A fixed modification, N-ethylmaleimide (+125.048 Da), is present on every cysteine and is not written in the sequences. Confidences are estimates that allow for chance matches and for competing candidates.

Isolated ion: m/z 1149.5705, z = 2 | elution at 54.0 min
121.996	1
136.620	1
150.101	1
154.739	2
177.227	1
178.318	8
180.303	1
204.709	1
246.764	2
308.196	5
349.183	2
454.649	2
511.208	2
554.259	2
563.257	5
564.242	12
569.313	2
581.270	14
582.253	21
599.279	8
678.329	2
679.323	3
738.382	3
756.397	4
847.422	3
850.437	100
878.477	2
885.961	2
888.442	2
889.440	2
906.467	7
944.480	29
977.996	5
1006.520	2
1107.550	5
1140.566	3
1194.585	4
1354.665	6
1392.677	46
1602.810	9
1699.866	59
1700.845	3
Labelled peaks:
308.196 int PPI
349.183 y3
511.208 b6-NH3
581.270 b7-H2O
582.253 b7-NH3
599.279 b7
678.329 b8-H2O
847.422 y9
850.437 y17²⁺
878.477 a10
885.961 y18²⁺
889.440 b10-NH3
906.467 b10
944.480 y10
977.996 y20²⁺
1006.520 y21²⁺
1107.550 y11
1140.566 parent-H2O²⁺
1194.585 y12
1354.665 b14
1392.677 y14
1602.810 y16
1699.866 y17
Putative peptide: ANTGPSAPPIPTSYPPASTAASSR
Confidence in the match: 0.99
Mods: none
Molecular formula: C99H156N28O35
Precursor mass error: -1.0 ppm
Matched intensity: 86%
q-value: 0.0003
Protein: Mechanosensitive ion channel protein (FGENESH: predicted gene_3.62, A0A0K3CB35)
Protein positions: 27-50
Species: Rhodotorula toruloides
Observed mass: 2297.126 Da

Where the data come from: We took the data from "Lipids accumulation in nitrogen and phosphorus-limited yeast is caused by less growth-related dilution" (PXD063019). Species listed for the study: Yarrowia lipolytica and Rhodotorula toruloides. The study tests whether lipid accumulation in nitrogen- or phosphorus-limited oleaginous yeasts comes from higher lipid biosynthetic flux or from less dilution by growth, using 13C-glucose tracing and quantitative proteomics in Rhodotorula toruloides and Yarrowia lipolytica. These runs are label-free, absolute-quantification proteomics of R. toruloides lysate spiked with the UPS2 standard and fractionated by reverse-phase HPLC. Conditions of this sample: strain: IFO0880; material: cells; method: label-free data-dependent acquisition, Orbitrap Fusion Lumos. Digested with trypsin. Which fragmentation method? HCD.